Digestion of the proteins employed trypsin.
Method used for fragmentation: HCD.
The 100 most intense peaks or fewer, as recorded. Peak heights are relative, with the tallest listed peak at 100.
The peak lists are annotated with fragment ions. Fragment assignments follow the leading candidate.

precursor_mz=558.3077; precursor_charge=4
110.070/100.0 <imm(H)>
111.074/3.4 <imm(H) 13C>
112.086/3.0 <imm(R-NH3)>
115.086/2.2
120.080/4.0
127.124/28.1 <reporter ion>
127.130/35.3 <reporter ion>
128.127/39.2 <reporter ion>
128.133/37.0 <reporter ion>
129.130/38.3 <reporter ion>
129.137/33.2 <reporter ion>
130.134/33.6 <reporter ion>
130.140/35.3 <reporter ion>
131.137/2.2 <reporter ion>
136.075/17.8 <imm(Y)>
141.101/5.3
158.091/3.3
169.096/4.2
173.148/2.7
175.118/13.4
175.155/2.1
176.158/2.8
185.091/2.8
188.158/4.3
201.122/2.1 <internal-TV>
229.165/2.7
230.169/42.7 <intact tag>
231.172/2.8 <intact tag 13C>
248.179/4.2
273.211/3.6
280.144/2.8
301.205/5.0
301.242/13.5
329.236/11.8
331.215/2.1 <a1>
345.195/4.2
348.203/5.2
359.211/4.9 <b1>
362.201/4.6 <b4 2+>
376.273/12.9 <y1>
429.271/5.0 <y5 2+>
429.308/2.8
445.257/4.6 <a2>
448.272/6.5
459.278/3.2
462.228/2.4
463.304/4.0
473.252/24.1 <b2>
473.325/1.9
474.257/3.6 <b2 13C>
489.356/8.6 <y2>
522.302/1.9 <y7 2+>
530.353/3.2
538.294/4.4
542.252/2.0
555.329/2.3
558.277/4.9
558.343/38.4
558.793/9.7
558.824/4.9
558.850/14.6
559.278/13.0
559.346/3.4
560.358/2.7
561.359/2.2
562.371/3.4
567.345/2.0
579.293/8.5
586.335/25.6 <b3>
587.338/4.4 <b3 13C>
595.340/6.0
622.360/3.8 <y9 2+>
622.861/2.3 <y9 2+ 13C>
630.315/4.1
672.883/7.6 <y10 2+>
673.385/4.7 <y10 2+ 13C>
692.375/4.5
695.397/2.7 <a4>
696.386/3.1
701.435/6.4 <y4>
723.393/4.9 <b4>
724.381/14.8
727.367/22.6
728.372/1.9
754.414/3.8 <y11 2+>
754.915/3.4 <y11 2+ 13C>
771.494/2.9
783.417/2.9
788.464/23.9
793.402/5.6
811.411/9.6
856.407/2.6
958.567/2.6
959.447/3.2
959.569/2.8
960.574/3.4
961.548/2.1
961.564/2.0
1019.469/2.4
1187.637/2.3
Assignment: [TMT6plex]-ENLHYTTVADRPDIK[TMT6plex]
Match confidence: 0.99
Close rivals: none in contention
Calculated mass: 2229.2159 Da
Precursor error: -6.4 ppm
Explained intensity: 62%
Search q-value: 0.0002
Residues the ladder does not order: T7-V8, A9-D10, P12-D13